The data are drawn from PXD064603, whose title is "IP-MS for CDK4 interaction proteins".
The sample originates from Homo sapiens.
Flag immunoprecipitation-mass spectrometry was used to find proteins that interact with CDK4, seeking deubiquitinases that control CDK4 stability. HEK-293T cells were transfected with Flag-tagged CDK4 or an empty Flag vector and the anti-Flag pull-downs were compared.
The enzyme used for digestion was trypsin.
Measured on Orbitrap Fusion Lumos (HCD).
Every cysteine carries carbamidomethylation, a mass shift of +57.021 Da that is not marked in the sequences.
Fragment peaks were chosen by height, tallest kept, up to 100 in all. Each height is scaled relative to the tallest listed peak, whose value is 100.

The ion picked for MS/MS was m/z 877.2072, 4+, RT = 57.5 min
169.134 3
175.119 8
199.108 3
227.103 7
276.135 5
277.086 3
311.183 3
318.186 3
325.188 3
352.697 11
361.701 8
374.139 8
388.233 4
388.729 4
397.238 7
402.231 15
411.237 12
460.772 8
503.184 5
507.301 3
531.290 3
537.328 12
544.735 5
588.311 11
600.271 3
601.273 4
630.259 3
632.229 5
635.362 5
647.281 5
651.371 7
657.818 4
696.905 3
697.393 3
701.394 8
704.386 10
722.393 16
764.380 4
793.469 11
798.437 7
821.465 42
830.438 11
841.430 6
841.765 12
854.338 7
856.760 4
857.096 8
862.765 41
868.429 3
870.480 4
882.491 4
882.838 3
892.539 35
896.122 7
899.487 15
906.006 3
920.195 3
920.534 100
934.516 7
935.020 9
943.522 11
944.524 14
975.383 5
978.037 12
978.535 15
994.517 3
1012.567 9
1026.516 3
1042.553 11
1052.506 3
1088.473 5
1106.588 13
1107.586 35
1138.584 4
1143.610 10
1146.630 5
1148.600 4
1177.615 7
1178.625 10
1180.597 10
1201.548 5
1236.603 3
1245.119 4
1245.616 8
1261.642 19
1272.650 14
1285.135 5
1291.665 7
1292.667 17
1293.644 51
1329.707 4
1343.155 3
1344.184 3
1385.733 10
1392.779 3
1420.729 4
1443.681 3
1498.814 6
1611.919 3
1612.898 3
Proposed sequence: GPRPVQSVVPEM[+15.9949]EESGAQLLLEMLTFNPHKR
ID confidence: 99%
Modifications: oxidation on M12
Chemical formula: C153H249N43O47S2
Mass error: +4.0 ppm
Explained intensity: 65%
Bond coverage: 25 of 30
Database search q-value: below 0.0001
From protein: Cyclin-dependent kinase 4 (CDK4, P11802)
Location: 253-283
Species: Homo sapiens
Precursor neutral mass: 3504.800 Da
Ion assignments: 175.119 -> y1 | 537.328 -> y4 | 651.371 -> y5 | 798.437 -> y6 | 899.487 -> y7 | 1012.567 -> y8 | 1143.610 -> y9 | 1272.650 -> y10 | 1385.733 -> y11 | 1498.814 -> y12 | 1611.919 -> y13 | 870.480 -> y14++ | 906.006 -> y15++ | 934.516 -> y16++ | 978.037 -> y17++ | 1042.553 -> y18++ | 1180.597 -> y20++ | 1245.119 -> y21++ | 862.765 -> y22+++ | 1343.155 -> y23++ | 311.183 -> b3 | 507.301 -> b5 | 635.362 -> b6 | 318.186 -> b6++ | 722.393 -> b7 | 361.701 -> b7++ | 821.465 -> b8 | 411.237 -> b8++ | 920.534 -> b9 | 460.772 -> b9++ | 1146.630 -> b11 | 1293.644 -> b12 | 1148.600 -> y20-CH4SO++ | 1236.603 -> y21-NH3++ | 1285.135 -> y22-NH3++ | 704.386 -> b7-H2O | 352.697 -> b7-H2O++ | 402.231 -> b8-H2O++ | 793.469 -> a8 | 892.539 -> a9 | 199.108 -> int. PE-CO | 227.103 -> int. PE | 277.086 -> int. EM[+15.9949] | 325.188 -> int. PVQ | 374.139 -> int. PEM[+15.9949] | 503.184 -> int. PEM[+15.9949]E | 632.229 -> int. PEM[+15.9949]EE | 935.020 -> y16++ M+1 | 978.535 -> y17++ M+1 | 1245.616 -> y21++ M+1